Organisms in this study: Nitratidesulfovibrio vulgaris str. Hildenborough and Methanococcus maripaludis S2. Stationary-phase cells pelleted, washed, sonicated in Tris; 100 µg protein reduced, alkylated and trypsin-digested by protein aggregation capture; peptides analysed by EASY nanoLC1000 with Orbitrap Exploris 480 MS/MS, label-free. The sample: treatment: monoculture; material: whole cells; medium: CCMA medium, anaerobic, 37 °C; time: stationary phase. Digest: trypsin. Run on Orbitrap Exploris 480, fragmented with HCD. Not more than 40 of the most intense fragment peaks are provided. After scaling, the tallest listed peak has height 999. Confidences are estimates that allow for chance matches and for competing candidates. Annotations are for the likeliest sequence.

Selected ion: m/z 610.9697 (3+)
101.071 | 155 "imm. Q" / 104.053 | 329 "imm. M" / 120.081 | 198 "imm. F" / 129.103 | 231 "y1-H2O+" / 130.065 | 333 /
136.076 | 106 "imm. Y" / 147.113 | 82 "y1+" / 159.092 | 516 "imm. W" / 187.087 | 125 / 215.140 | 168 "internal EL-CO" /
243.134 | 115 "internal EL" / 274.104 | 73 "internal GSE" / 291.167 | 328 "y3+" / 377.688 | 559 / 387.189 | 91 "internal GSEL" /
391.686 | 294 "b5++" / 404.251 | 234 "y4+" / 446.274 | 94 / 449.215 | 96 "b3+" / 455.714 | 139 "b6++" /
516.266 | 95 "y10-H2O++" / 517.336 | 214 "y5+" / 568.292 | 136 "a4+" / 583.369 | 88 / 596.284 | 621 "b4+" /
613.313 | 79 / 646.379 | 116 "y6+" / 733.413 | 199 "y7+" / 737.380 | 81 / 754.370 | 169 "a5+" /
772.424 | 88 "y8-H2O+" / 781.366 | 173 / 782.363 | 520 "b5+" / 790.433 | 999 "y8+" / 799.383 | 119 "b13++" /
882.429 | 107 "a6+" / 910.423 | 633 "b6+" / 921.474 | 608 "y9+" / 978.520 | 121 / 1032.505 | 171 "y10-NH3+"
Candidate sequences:
  YREFWQMGSELIGSK 0.99
Calculated monoisotopic mass: 1829.8771 Da
Bond coverage: 12 of 14
Protein's organism: Methanococcus maripaludis
Observed mass: 1829.887 Da
Residues whose order the peaks leave open: Y1-E3